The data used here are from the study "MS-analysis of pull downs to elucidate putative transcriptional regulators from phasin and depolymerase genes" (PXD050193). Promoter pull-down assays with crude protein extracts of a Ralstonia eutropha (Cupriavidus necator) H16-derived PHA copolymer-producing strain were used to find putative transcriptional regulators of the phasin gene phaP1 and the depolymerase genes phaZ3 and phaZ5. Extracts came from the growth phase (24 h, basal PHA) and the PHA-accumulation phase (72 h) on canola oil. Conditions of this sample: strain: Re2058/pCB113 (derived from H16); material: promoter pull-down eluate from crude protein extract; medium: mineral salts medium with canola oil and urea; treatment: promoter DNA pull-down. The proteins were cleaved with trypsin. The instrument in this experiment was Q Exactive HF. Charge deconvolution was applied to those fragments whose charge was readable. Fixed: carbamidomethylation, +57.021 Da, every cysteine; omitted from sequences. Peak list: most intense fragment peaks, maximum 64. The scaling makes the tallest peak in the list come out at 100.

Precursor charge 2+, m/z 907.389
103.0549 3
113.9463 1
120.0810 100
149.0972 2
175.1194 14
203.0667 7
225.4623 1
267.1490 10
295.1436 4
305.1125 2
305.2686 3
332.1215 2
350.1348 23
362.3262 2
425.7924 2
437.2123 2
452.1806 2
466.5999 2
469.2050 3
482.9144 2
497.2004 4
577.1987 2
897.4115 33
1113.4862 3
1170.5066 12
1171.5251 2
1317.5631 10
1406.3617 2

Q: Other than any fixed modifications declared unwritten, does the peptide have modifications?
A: No, none to report.

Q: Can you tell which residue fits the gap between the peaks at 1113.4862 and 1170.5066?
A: gap=57.0204; residue=glycine (G); residue mass=57.0215

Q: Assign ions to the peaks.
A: y(1) (175.1194), y(3) (437.2123), y(7) (897.4115), y(9) (1113.4862), y(10) (1170.5066), y(11) (1317.5631), b(2) (203.0667), b(3) (350.1348), b(4) (497.2004), b(3)-H2O (332.1215), a(4) (469.2050), int(FF-CO) (267.1490), int(FF) (295.1436), immonium F (120.0810)

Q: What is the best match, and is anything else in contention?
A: SDFFFGTDPFSEFDR
Match probability: 99%
Also possible: none

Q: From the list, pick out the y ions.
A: y1, y3, y7, y9, y10 and y11.